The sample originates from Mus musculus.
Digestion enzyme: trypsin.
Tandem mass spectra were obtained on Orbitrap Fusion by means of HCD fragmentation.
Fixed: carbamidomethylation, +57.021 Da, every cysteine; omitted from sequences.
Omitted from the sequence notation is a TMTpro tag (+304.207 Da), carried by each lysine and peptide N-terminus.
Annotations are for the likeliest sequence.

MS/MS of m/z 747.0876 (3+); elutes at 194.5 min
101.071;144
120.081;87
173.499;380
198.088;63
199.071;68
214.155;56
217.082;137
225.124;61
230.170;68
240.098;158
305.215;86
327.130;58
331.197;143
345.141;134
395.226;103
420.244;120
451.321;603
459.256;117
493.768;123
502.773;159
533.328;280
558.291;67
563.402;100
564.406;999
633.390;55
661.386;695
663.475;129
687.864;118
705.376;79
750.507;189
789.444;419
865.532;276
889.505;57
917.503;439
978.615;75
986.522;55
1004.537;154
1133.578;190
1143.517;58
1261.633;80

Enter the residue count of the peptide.
14 residues long.

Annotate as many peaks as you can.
{"y1": 451.321, "y2": 564.406, "y3": 663.475, "y4": 750.507, "y5": 865.532, "y6": 978.615, "b1": 420.244, "b2": 533.328, "b3": 661.386, "b4": 789.444, "b5": 917.503, "b6": 1004.537, "b7": 1133.578, "b8": 1261.633, "b6-H2O": 986.522, "a3": 633.390, "a5": 889.505, "internal SE-H2O": 199.071, "internal SE": 217.082, "internal QSE-H2O": 327.130, "internal QSE": 345.141, "Q immonium": 101.071, "tag ion": 305.215}

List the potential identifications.
DLQQQSEQLDSVLK, probability 0.99

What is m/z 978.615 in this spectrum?
m/z 978.615 is y6: the last 6 residues (LDSVLK), charge 1+.